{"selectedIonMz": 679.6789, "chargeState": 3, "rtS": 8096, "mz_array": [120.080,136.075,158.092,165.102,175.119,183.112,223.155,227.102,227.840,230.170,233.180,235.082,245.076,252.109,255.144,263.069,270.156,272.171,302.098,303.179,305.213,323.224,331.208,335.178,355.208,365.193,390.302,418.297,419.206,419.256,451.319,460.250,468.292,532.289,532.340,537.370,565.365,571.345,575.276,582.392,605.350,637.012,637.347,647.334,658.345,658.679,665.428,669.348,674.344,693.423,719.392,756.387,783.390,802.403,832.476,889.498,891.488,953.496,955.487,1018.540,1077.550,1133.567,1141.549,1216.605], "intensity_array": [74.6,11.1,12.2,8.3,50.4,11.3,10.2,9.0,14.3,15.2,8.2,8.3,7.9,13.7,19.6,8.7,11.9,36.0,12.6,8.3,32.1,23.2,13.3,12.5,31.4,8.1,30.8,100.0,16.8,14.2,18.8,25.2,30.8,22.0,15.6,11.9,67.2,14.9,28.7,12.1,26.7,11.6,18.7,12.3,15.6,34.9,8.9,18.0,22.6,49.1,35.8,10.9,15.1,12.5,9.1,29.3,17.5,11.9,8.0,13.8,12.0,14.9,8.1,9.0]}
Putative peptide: [TMTpro]-IFQM[Oxidation]DEGLNHIM[Oxidation]PR 99%
Modified residues: a TMTpro tag on the N-terminus, oxidation on M4 and oxidation on M12
Explained intensity: 72%
Backbone bonds with an ion: 12 of 13
Source protein: Ubiquitin carboxyl-terminal hydrolase 4 (USP4, Q13107)
Species: Homo sapiens
Residues the ladder does not order: M4-D5
What each peak is: b1 = 418.297, F immonium = 120.080, b2 = 565.365, y1 = 175.119, b3 = 693.423, y2 = 272.171, y6-CH4SO = 719.392, parent-CH4SO(3+) M+1 = 658.679, cleaved tag = 305.213, y3-CH4SO = 355.208, a1 = 390.302, y4-CH4SO = 468.292, y8-CH4SO = 889.498, y5-CH4SO = 605.350, y4 = 532.289, y2-NH3 = 255.144, y5 = 669.348, b5-CH4SO = 891.488, y3 = 419.206, parent-CH4SO(3+) = 658.345, y6 = 783.390, y10-CH4SO = 1133.567, y9-CH4SO = 1018.540, internal NH = 252.109, internal DEG = 302.098, y5(2+) = 335.178, y1-NH3 = 158.092, b7-CH4SO = 1077.550, a2 = 537.370, y8 = 953.496, y7-CH4SO = 832.476, a3 = 665.428, internal M[Oxidation]D = 263.069, y5-CH4SO(2+) = 303.179, internal LNH = 365.193, b7 = 1141.549, b5 = 955.487, internal DE = 245.076

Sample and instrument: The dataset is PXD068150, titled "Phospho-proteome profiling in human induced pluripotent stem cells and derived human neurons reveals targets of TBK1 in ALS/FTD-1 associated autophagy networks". Organism of origin: Homo sapiens. Sample conditions: method: TMTpro 18-plex, Orbitrap HCD MS2. Enzyme used for proteolysis: trypsin. Ions fragmented via HCD.